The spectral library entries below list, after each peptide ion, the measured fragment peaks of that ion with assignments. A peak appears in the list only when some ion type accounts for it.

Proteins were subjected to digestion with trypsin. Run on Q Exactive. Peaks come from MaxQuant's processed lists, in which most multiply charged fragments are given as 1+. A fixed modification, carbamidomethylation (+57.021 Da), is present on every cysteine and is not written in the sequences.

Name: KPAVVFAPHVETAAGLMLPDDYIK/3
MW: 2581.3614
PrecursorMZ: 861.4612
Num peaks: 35
101.107 8 a1
110.071 54 H immonium
120.081 30 F immonium
129.102 100 y1-H2O
130.086 41 y1-NH3
136.075 17 Y immonium
147.112 53 y1
209.128 8 b2-NH3
226.154 14 b2
260.196 15 y2
268.166 39 int(PAV)
328.113 38 int(PDD)
367.234 11 int(PAVV)
396.261 11 b4
465.762 8 b9-NH3++
491.174 25 int(PDDY)
495.325 12 b5
515.301 8 b10-NH3++
523.813 14 b10++
538.283 18 y4
579.822 8 b11-NH3++
713.432 34 b7
738.401 38 b15++
750.362 84 y6
863.440 17 y7
919.545 20 a9
947.544 86 b9
1164.579 24 y10
1175.657 46 b11
1258.686 48 b12-H2O
1276.699 37 b12
1329.719 33 b13-H2O
1347.719 24 b13
1418.771 15 b14
1588.869 26 b16
Confidence in the match: 99%

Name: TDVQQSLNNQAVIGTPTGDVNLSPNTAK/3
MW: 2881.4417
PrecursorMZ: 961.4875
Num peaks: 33
101.071 8 Q immonium
129.102 60 y1-H2O
130.086 8 y1-NH3
147.112 20 y1
189.086 15 a2
201.123 7 y2-NH3
217.081 26 b2
218.149 13 y2
272.123 27 int(GDV)
299.171 5 int(QAV)
313.147 12 int(PNT)
316.148 20 b3
319.196 8 y3
329.143 7 int(DVN)
357.149 6 int(NNQ)
371.154 14 int(PTGD)
428.185 7 int(NNQA)
444.205 11 b4
512.278 4 y5-H2O
530.292 58 y5
572.263 22 b5
617.321 51 y6
659.298 4 b6
699.350 4 y14-NH3++
727.361 14 y15-H2O++
730.401 8 y7
754.374 4 b7-H2O
844.440 20 y8
943.503 11 y9
1182.536 5 b11-NH3
1199.560 36 b11
1313.663 100 y13
1414.697 7 y14
Confidence in the match: 99%

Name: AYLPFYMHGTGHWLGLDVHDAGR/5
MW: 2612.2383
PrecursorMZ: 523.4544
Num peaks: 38
110.071 48 H immonium
120.081 19 F immonium
136.075 100 Y immonium
143.118 4 int(LG-CO)
158.092 3 y1-NH3
159.091 39 W immonium
171.112 3 int(LG)
175.118 6 y1
183.149 4 int(LP-CO)
195.087 5 int(HG)
207.112 84 a2
211.143 3 int(LP)
217.133 32 int(PF-CO)
235.107 44 b2
237.134 7 int(VH)
245.128 20 int(PF)
269.106 6 int(MH)
283.145 6 int(FY-CO)
286.138 3 int(GLD)
303.177 31 y3
311.138 4 int(FY)
348.190 4 b3
408.191 10 int(PFY)
418.203 35 y4
539.234 3 int(PFYM)
555.261 71 y5
654.330 53 y6
676.291 3 int(PFYMH)
769.355 18 y7
795.892 3 y15++
882.441 3 y8
939.460 40 y9
1052.549 11 y10
1221.588 7 y11-NH3
1727.824 26 y16
2021.931 9 y18
2168.989 4 y19
2266.049 6 y20
Confidence in the match: 99%

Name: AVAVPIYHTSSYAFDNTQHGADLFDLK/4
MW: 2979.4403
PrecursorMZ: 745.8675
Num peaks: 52
101.071 2 Q immonium
110.071 20 H immonium
120.081 16 F immonium
129.065 1 int(GA)
129.102 19 y1-H2O
130.086 12 y1-NH3
136.075 10 Y immonium
143.117 100 a2
147.112 23 y1
171.112 77 b2
183.149 20 int(PI-CO)
195.087 2 int(HG)
197.128 8 int(VP)
201.122 3 int(DL-CO)
211.143 15 int(PI)
229.118 2 int(DL)
239.113 2 int(HT)
242.149 59 b3
242.183 4 y2-H2O
244.092 2 int(GAD)
260.196 32 y2
263.102 2 int(FD)
268.165 2 int(AVP)
273.133 4 int(YH-CO)
301.129 13 int(YH)
313.223 11 a4
341.216 5 b4
374.206 4 int(PIY)
375.224 5 y3
376.184 2 int(DLF)
381.150 1 int(HGAD)
402.176 2 int(YHT)
511.264 5 int(PIYH)
522.291 3 y4
612.311 2 int(PIYHT)
635.375 8 y5
878.460 11 y8
1014.956 2 y18++
1015.511 16 y9
1125.563 1 y10-H2O
1126.533 2 y10-NH3
1134.029 3 y20++
1358.659 5 y12
1473.687 2 y13
1854.840 1 y16
2129.965 8 y19
2249.003 2 y20-H2O
2267.019 2 y20
2268.010 7 y20 iso1
2413.069 5 y21-NH3
2623.196 5 y23-NH3
2640.224 25 y23
Confidence in the match: 99%